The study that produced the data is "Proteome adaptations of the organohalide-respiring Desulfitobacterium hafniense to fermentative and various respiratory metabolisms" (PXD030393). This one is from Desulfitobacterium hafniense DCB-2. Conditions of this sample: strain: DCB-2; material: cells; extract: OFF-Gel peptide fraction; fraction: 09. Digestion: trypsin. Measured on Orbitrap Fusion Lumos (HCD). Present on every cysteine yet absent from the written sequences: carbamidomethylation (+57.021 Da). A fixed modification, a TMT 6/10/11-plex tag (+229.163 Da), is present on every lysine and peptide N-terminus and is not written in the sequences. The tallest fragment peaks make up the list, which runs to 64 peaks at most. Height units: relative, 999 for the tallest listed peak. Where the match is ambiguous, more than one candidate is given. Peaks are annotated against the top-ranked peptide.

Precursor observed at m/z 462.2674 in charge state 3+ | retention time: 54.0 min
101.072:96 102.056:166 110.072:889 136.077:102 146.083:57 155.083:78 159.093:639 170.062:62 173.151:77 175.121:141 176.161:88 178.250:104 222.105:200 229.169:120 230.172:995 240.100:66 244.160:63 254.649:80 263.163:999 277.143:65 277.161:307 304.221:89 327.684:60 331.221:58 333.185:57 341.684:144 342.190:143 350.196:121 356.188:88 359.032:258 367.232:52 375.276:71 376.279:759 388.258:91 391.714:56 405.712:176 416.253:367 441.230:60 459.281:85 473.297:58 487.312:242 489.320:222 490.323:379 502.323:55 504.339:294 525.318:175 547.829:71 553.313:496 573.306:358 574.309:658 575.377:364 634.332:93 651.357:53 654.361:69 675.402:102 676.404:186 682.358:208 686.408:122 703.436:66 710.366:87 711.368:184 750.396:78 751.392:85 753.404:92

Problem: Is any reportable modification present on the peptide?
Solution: The answer is no.

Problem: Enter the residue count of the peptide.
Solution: 7 amino acid residues.

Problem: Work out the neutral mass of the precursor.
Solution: Neutral mass = 3 × (m/z − 1.00728) = 1383.780 Da.

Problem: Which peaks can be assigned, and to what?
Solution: 230.172 = tag ion | 110.072 = imm(H) | 376.279 = y(1) | 159.093 = imm(W) | 553.313 = b(2) | 416.253 = b(1) | 575.377 = y(3) | 277.161 = b(2)++ | 504.339 = y(2) | 487.312 = y(2)-NH3 | 682.358 = b(3) | 405.712 = b(4)++ | 525.318 = a(2) | 102.056 = imm(E) | 341.684 = b(3)++ | 686.408 = y(4)-NH3 | 101.072 = imm(Q) | 388.258 = a(1) | 654.361 = a(3) | 703.436 = y(4) | 244.160 = y(2)-NH3++ | 441.230 = b(5)++

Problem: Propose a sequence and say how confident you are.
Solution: WHEQAQK (very strong)

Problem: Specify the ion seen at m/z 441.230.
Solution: At m/z 441.230: b(5)++, corresponding to the first 5 residues (WHEQA), charge 2+.

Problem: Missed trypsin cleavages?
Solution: Missed sites: 0.